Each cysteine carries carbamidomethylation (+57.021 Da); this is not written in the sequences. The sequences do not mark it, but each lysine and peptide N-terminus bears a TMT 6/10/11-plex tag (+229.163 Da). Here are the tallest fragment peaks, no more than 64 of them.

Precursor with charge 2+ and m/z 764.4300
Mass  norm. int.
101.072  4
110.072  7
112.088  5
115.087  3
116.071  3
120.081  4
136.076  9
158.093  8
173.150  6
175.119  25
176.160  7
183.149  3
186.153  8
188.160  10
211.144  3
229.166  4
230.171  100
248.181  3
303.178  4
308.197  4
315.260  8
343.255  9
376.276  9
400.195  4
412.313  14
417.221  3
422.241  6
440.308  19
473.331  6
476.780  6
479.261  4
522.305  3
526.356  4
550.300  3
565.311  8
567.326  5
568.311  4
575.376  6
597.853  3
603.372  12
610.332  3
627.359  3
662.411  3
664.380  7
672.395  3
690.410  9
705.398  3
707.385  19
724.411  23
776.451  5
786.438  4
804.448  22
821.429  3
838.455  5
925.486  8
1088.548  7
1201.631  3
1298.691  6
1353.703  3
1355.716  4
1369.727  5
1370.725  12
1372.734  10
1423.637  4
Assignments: y(1) +R at 175.119 | y(3) +GA at 303.178 | y(4) +N at 417.221 | y(6) +PL at 627.359 | y(7) +P at 724.411 | y(8) +N at 838.455 | y(9) +S at 925.486 | y(10) +Y at 1088.548 | y(11) +L at 1201.631 | b(2) +PL at 440.308 | b(3) +Y at 603.372 | b(4) +S at 690.410 | b(5) +N at 804.448 | y(1)-NH3 at 158.093 | y(4)-NH3 at 400.195 | y(6)-NH3 at 610.332 | y(7)-NH3 at 707.385 | y(8)-NH3 at 821.429 | b(4)-H2O at 672.395 | b(5)-H2O at 786.438 | a(2) at 412.313 | a(3) at 575.376 | a(4) at 662.411 | a(5) at 776.451 | int. PL-CO at 183.149 | int. PL at 211.144 | int. PPL at 308.197 | int. NPPL at 422.241 | int. PPLNG at 479.261 | int. PPLNGA at 550.300 | immonium R-NH3 at 112.088 | immonium Y at 136.076 | cleaved tag at 230.171
Assignment: PLYSNPPLNGAR
Estimated confidence: 99%
Close rivals: nothing close
PTMs: only the fixed ones
Chemical formula: C66[13C]4H111N18[15N]O19
Calculated monoisotopic mass: 1526.8408 Da
Precursor mass error: +3.0 ppm
Protein match: Aspartate aminotransferase, mitochondrial (Got2, P05202)
Taxon: Mus musculus

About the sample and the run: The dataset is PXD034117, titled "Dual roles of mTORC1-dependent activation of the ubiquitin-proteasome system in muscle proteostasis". In terms of species, the sample is from Mus musculus. Recorded for this sample: material: skeletal muscle. Enzyme: trypsin. Acquired on Q Exactive HF.